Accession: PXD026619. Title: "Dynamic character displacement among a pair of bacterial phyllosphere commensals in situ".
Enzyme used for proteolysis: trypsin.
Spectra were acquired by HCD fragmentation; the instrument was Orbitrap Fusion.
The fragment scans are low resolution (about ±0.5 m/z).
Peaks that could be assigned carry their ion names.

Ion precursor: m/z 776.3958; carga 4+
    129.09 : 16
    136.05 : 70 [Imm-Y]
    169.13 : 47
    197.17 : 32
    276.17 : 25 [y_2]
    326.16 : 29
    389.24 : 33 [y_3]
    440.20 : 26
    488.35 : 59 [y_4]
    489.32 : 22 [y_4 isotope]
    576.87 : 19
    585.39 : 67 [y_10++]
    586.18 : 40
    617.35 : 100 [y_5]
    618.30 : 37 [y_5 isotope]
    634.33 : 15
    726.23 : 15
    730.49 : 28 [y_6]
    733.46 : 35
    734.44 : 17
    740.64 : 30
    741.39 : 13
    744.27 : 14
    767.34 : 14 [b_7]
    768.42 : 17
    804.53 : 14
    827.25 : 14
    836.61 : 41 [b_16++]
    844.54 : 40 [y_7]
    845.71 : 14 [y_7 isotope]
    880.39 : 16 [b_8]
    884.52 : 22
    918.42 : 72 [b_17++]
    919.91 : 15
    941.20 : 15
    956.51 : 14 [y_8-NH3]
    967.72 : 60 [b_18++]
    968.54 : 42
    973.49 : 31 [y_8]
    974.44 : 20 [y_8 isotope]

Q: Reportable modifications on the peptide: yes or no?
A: Yes, as follows: carbamidomethylation on C5.

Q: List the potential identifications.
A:
- SPHDC(cam)VALSYAGGDKLYVPVENLEVLTR 99%

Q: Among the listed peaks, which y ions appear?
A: y2, y3, y4, y5, y6, y7, y8 and y10.

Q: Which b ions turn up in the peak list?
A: b7, b8, b16, b17 and b18.